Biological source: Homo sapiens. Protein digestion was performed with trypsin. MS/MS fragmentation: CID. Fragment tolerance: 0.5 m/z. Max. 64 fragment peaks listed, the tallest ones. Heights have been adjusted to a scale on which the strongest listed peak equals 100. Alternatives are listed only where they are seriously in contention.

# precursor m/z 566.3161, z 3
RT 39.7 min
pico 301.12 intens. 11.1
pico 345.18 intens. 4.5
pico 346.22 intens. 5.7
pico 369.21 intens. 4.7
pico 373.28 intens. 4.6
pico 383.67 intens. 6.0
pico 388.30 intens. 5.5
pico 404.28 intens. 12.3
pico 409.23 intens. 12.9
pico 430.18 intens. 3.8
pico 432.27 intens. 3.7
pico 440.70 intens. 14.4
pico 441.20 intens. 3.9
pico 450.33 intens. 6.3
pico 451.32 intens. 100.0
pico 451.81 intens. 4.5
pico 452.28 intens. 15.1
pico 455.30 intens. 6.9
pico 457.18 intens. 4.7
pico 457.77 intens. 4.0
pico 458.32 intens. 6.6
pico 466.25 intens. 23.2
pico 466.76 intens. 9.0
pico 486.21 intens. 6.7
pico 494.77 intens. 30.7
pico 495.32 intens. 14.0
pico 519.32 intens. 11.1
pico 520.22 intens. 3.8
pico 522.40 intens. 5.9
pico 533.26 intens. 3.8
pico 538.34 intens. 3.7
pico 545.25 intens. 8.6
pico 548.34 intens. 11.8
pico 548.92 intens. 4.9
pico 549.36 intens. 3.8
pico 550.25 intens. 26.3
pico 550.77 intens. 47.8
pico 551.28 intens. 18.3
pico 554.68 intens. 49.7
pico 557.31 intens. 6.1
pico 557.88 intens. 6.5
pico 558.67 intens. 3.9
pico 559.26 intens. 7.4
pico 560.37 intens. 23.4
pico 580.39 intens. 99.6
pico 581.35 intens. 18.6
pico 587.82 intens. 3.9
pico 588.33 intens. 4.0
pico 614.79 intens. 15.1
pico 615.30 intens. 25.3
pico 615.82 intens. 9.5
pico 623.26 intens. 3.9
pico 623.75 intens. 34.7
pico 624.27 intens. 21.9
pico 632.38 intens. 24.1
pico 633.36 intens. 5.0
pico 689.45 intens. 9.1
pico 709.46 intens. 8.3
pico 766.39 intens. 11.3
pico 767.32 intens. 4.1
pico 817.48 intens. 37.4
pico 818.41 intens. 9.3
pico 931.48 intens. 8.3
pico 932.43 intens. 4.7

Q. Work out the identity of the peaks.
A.
451.32,y1
580.39,y2
817.48,b5
623.75,b9^2
494.77,b7^2
550.25,b8-18^2
632.38,b3
560.37,p-18^3
466.25,b6^2
581.35,y2 isotope
614.79,b9-18^2
440.70,y5^2
409.23,b5^2
404.28,b1
766.39,y4
519.32,b2
818.41,b5 isotope
689.45,b4
709.46,y3
931.48,b6
559.26,b8^2
383.67,y4^2
633.36,b3 isotope
932.43,b6 isotope
767.32,y4 isotope
533.26,y7^2
520.22,b2 isotope

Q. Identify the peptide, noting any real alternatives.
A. (tmtpro)-VDLGQNGEEK(tmtpro)
Est. probability: 0.99